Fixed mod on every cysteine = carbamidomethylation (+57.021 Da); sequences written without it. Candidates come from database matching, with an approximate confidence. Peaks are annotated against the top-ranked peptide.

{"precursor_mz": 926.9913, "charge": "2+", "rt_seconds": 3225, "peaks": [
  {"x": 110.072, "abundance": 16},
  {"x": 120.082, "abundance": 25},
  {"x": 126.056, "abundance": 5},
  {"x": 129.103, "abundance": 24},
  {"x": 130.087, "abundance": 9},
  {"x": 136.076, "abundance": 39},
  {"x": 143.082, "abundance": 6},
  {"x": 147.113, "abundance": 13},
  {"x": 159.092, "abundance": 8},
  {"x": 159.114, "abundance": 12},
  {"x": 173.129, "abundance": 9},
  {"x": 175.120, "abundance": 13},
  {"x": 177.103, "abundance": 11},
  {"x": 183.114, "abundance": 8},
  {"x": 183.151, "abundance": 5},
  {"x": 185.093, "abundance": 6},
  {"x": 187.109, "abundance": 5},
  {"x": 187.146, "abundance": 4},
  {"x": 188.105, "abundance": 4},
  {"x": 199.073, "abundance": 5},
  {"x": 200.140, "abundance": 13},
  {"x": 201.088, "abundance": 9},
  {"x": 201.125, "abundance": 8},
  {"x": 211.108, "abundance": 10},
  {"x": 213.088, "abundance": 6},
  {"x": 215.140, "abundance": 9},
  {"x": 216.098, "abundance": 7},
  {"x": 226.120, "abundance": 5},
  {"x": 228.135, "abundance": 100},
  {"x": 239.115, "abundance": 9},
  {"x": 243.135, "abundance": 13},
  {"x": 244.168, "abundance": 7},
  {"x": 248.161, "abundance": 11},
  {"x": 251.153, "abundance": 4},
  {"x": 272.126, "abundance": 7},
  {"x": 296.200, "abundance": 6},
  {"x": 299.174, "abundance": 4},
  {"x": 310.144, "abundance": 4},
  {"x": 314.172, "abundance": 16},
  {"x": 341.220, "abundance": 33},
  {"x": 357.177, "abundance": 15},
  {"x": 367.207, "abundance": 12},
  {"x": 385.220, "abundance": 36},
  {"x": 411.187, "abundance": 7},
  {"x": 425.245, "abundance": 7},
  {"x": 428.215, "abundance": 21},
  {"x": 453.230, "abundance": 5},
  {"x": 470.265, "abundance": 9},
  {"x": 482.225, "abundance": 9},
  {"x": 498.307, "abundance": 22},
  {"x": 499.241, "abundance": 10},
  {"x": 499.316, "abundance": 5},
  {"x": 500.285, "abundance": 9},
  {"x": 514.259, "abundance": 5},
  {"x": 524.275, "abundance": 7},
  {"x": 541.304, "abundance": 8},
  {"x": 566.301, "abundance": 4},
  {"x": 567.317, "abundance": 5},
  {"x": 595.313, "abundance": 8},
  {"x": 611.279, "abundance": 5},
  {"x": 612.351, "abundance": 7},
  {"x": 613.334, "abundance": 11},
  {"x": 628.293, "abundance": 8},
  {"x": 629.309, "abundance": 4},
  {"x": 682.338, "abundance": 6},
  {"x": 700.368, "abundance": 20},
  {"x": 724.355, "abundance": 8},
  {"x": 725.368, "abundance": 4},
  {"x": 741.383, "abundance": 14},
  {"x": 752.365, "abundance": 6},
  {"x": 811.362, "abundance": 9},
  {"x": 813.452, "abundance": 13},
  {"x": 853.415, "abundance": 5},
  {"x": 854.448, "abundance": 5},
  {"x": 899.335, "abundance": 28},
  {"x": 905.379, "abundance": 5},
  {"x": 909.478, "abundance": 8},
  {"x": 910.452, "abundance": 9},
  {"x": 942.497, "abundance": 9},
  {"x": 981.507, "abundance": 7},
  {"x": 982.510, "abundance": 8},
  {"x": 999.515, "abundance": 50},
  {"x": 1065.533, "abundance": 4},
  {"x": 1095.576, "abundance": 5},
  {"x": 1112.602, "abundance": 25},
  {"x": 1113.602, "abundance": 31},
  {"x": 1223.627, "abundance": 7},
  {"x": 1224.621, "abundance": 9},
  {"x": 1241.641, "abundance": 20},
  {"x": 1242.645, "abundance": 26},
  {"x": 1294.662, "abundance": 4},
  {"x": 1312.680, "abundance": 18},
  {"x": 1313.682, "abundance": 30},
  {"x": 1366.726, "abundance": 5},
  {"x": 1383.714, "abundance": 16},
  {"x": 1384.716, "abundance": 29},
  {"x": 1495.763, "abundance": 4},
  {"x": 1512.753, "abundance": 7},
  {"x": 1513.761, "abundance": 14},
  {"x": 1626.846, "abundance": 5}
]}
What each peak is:
ion	m/z
y1 +K	147.113
y2 +T	248.161
y3 +H	385.220
y4 +I	498.307
y5 +D	613.334
y6 +S	700.368
y7 +I	813.452
y8 +E	942.497
y9 +G	999.515
y10 +L	1112.602
y11 +E	1241.641
y12 +A	1312.680
y13 +A	1383.714
y14 +E	1512.753
b2 +IN	228.135
b3 +L	341.220
b4 +E	470.265
b5 +A	541.304
b7 +AE	741.383
y1-H2O	129.103
y1-NH3	130.087
y3-H2O	367.207
y9-H2O	981.507
y10-NH3	1095.576
y11-NH3	1224.621
y12-H2O	1294.662
b2-NH3	211.108
b4-NH3	453.230
b5-NH3	524.275
b6-NH3	595.313
b7-NH3	724.355
b12-NH3	1223.627
a2	200.140
int(AA)	143.082
int(IS-CO)	173.129
int(IS-H2O)	183.114
int(EA)	201.088
int(IS)	201.125
int(LE-CO)	215.140
int(HT)	239.115
int(LE)	243.135
int(IH)	251.153
int(EAA)	272.126
int(LEA)	314.172
int(NLE)	357.177
int(NLEA)	428.215
imm. H	110.072
y9-H2O isotope	982.510
y10 isotope	1113.602
y11 isotope	1242.645
Call: INLEAAELGEISDIHTK
Match confidence: almost certain, 99%
Mods: none | Molecular formula: C80H133N21O29 | Calculated monoisotopic mass: 1851.9578 Da | Intensity explained: 64%

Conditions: This one is from Homo sapiens. Digestion was done with trypsin. Instrument and fragmentation method: Q Exactive, HCD.